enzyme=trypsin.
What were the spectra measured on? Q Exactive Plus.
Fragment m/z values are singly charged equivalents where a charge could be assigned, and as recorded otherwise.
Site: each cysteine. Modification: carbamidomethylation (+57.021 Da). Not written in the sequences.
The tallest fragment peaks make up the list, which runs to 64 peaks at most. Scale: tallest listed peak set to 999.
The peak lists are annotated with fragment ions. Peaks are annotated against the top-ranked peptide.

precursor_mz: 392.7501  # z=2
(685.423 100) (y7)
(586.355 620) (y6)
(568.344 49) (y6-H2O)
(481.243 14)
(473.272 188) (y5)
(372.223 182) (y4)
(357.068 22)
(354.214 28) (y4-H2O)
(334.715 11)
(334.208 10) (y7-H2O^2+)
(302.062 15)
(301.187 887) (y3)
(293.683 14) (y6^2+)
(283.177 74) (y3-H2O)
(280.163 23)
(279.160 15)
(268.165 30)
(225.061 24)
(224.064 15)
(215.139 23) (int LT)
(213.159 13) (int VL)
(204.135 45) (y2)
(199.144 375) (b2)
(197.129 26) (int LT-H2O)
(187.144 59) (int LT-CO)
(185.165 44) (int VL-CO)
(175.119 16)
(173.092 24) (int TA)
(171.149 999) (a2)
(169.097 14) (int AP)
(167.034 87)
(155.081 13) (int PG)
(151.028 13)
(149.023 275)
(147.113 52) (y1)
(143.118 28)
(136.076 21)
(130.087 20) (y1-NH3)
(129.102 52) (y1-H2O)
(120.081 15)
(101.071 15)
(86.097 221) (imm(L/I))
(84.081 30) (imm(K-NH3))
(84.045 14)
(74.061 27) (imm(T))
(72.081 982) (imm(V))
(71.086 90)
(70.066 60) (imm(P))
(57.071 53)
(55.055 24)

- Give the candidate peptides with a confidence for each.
  - VVLTAPGK [very strong, 99%]

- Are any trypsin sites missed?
  None.

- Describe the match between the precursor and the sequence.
  Calculated m/z: 392.7500; error: +0.3 ppm.

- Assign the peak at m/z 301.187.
  It is y3 at m/z 301.187: the last 3 residues (PGK), charge 1+.